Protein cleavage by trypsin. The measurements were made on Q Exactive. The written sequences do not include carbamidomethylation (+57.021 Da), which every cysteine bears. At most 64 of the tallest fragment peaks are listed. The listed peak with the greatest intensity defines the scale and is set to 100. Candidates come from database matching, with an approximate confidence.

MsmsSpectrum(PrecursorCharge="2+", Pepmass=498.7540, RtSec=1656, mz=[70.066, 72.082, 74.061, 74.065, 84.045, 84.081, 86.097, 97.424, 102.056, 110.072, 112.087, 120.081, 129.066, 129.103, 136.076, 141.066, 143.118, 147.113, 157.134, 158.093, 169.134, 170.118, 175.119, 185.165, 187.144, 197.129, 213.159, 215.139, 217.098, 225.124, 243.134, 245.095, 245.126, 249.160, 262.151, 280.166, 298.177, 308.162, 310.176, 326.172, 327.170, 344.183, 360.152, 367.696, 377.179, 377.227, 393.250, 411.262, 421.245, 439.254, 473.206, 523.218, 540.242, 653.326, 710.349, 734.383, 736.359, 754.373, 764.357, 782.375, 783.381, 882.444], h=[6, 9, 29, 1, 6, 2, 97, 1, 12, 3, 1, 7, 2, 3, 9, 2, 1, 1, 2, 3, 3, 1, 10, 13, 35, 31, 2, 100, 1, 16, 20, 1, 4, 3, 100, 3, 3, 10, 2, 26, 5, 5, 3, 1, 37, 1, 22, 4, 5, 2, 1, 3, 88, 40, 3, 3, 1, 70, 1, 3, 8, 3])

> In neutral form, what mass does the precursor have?
The value is 995.493 Da, the product of (m/z − 1.00728) and 2.

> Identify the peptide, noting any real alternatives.
ELTLYDSR
Estimated probability: 99%

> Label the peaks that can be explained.
74.061 (Imm-T), 84.045 (Imm-E-H2O), 86.097 (Imm-L/I), 102.056 (a1), 112.087 (Imm-R-NH3), 136.076 (Imm-Y), 158.093 (y1-NH3), 175.119 (y1), 215.139 (a2), 225.124 (b2-H2O), 243.134 (b2), 245.126 (y2-NH3), 262.151 (y2), 326.172 (b3-H2O), 327.170 (y5++), 344.183 (b3), 360.152 (y3-NH3), 377.179 (y3), 439.254 (b4-H2O), 523.218 (y4-NH3), 540.242 (y4), 653.326 (y5), 736.359 (y6-H2O), 754.373 (y6)

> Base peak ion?
It is a2 at m/z 215.139: the first 2 residues (EL), charge 1+, minus CO.